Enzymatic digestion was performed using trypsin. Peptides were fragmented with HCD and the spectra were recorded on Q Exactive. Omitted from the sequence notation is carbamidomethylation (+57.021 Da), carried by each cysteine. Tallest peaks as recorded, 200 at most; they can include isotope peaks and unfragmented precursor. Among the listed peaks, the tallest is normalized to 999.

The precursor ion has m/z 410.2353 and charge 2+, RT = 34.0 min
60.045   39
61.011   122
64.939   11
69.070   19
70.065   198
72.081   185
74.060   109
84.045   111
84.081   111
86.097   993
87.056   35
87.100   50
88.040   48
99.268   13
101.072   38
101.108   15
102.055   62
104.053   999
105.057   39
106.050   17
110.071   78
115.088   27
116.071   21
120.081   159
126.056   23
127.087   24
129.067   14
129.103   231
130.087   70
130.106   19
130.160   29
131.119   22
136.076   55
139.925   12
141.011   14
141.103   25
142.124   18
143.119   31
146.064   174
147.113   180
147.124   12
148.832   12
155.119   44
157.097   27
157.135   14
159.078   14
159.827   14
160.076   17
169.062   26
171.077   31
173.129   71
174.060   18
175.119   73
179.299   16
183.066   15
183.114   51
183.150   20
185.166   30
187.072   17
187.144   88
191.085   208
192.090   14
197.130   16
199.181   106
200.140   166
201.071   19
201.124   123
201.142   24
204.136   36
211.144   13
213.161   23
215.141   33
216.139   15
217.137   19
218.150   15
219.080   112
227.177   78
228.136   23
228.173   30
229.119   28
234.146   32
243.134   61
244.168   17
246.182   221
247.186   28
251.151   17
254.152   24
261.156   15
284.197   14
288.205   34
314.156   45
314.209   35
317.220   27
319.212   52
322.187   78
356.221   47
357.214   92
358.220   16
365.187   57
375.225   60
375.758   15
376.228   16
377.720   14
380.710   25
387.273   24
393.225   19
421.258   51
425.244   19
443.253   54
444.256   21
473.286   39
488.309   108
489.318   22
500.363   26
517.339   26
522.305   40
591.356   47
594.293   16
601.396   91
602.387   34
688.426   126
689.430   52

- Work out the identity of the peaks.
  [(147.113, "y1+ +K"), (246.182, "y2+ +V"), (375.225, "y3+ +E"), (488.309, "y4+ +I"), (601.396, "y5+ +L"), (688.426, "y6+ +S"), (219.080, "b2+ +MS"), (129.103, "y1-H2O+"), (130.087, "y1-NH3+"), (228.173, "y2-H2O+"), (357.214, "y3-H2O+"), (201.071, "b2-H2O+"), (314.156, "b3-H2O+"), (191.085, "a2+"), (173.129, "internal-SL-CO"), (183.114, "internal-SL-H2O"), (199.181, "internal-LI-CO"), (201.124, "internal-SL"), (215.141, "internal-IE-CO"), (227.177, "internal-LI"), (229.119, "internal-EV"), (243.134, "internal-IE"), (314.209, "internal-SLI"), (356.221, "internal-LIE"), (443.253, "internal-SLIE"), (60.045, "S immonium"), (72.081, "V immonium"), (84.045, "E-H2O immonium"), (84.081, "K-NH3 immonium"), (86.097, "L/I immonium"), (101.108, "K immonium"), (102.055, "E immonium"), (104.053, "M immonium"), (87.100, "L/I immonium M+1"), (105.057, "M immonium M+1"), (130.106, "y1-H2O+ M+1"), (192.090, "a2+ M+1"), (247.186, "y2+ M+1"), (358.220, "y3-H2O+ M+1"), (376.228, "y3+ M+1"), (444.256, "internal-SLIE M+1"), (689.430, "y6+ M+1")]

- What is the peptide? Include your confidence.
  MSLIEVK, 99%